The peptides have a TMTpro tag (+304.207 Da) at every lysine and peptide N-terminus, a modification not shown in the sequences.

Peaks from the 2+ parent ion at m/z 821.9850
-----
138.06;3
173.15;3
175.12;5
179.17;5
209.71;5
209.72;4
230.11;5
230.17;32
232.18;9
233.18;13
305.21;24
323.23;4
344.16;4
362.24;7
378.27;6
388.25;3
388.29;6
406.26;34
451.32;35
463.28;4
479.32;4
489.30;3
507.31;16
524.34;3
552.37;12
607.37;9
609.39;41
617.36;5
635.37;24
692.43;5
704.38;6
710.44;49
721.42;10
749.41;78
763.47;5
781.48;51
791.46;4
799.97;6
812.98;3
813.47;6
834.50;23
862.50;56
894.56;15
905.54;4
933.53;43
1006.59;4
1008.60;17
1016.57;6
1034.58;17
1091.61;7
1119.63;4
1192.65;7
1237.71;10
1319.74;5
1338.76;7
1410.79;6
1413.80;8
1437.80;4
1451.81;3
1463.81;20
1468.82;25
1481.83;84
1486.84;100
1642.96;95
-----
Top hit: TTQNIATGTK (prob. 99%)
Calculated mass: 1641.9547 Da
Error: +0.5 ppm
Species: Homo sapiens
Neutral mass: 1641.955 Da
Fragment ions: 230.11 is internal TQ, 305.21 is cleaved tag, 344.16 is internal TQN, 378.27 is a(1), 406.26 is b(1), 451.32 is y(1), 479.32 is a(2), 489.30 is b(2)-H2O, 507.31 is b(2), 552.37 is y(2), 607.37 is a(3), 609.39 is y(3), 617.36 is b(3)-H2O, 635.37 is b(3), 692.43 is y(4)-H2O, 710.44 is y(4), 721.42 is a(4), 749.41 is b(4), 763.47 is y(5)-H2O, 781.48 is y(5), 812.98 is prec-H2O++, 813.47 is prec-NH3++, 834.50 is a(5), 862.50 is b(5), 894.56 is y(6), 905.54 is a(6), 933.53 is b(6), 1006.59 is a(7), 1008.60 is y(7), 1016.57 is b(7)-H2O, 1034.58 is b(7), 1091.61 is b(8), 1119.63 is y(8)-NH3, 1192.65 is b(9), 1237.71 is y(9), 1642.96 is prec

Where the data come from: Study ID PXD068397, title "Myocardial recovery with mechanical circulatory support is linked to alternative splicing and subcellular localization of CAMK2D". The sample was sourced from Homo sapiens. The protein sample was treated with trypsin for digestion. These spectra were measured on Q Exactive HF-X. Fragment peaks have been charge-reduced to 1+ wherever their charge could be determined.